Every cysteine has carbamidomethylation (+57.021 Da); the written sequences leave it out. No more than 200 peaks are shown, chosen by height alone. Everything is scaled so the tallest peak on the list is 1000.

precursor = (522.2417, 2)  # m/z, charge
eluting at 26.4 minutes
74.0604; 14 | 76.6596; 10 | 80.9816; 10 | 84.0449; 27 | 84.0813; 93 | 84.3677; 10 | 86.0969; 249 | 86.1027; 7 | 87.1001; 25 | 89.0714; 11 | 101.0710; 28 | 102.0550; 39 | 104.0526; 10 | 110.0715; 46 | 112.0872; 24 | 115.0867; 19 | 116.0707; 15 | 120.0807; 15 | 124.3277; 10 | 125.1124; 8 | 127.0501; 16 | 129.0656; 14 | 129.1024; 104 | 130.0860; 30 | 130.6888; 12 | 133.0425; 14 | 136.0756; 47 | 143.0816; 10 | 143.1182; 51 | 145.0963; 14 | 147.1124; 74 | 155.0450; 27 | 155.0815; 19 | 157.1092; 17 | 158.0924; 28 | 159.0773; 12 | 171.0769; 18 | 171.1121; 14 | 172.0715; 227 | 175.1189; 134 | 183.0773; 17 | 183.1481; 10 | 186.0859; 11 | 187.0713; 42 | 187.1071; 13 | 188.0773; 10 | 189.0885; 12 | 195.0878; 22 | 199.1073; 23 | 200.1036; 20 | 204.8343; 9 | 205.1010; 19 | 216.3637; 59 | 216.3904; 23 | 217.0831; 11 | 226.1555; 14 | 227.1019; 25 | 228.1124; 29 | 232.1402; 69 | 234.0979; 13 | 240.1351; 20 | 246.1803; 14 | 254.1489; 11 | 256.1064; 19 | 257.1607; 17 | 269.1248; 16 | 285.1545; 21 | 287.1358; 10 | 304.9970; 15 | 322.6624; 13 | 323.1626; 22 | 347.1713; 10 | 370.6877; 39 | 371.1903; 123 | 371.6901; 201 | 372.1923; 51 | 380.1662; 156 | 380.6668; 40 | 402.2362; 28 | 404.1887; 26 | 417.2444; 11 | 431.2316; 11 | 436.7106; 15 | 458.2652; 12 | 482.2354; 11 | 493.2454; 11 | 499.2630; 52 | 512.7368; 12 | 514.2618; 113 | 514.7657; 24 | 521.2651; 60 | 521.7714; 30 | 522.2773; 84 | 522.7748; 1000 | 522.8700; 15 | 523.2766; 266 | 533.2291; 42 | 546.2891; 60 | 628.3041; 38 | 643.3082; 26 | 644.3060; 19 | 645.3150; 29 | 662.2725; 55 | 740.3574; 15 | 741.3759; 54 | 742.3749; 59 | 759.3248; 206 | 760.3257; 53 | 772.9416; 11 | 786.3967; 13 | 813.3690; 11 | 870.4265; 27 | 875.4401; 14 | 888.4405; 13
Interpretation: GNLPEEGDGR (confident, 99%)
Elemental formula: C41H66N14O18
Calculated monoisotopic mass: 1042.4680 Da
Precursor mass error: +0.9 ppm
Matched intensity: 28%
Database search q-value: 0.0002
Assigned peaks: 84.0449 imm(E-H2O) | 86.0969 imm(L/I) | 87.1001 imm(L/I) iso1 | 102.0550 imm(E) | 112.0872 imm(R-NH3) | 155.0450 b2-NH3 | 157.1092 y1-H2O | 158.0924 y1-NH3 | 172.0715 b2 | 175.1189 y1 | 232.1402 y2 | 257.1607 a3 | 285.1545 b3 | 380.1662 y7++ | 380.6668 y7++ iso1 | 404.1887 y4 | 436.7106 y8++ | 493.2454 b5-H2O | 533.2291 y5 | 662.2725 y6 | 759.3248 y7 | 760.3257 y7 iso1

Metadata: Digestion was done with trypsin. Instrument: Q Exactive HF-X; fragmentation: HCD.